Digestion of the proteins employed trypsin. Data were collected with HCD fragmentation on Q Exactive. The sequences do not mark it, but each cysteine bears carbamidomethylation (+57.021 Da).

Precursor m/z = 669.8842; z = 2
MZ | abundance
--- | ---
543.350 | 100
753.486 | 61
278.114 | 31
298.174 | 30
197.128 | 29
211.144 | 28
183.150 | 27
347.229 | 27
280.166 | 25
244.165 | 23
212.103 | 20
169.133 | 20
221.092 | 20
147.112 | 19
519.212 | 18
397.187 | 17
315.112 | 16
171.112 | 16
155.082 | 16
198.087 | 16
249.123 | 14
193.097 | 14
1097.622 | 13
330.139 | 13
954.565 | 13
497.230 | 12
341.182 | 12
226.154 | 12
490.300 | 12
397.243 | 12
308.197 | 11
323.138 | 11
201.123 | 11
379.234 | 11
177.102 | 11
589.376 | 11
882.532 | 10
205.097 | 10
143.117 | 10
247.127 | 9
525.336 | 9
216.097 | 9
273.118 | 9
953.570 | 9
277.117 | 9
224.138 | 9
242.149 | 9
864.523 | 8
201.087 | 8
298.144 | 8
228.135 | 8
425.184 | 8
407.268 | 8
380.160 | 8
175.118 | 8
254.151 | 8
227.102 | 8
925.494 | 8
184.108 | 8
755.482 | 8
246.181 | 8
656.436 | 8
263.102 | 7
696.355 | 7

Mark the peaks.
- y1 +K, 147.112
- y2 +V, 246.181
- y3 +T, 347.229
- y5 +PV, 543.350
- y6 +L, 656.436
- y7 +P, 753.486
- y8 +E, 882.532
- y9 +A, 953.570
- y11 +GS, 1097.622
- b3 +GAL, 242.149
- y5-H2O, 525.336
- y8-H2O, 864.523
- b3-H2O, 224.138
- int GSA-H2O, 198.087
- int GSA, 216.097
- int PVT-H2O, 280.166
- int PVT, 298.174
- int PLP, 308.197
- int PVTV, 397.243
- int PLPV, 407.268

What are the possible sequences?
  GALGSAEPLPVTVK, probability 0.99

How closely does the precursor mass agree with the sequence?
From the calculated m/z, 669.8850, an error of -1.2 ppm follows.

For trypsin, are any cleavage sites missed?
Zero.

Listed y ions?
y1, y2, y3, y5, y6, y7, y8, y9 and y11.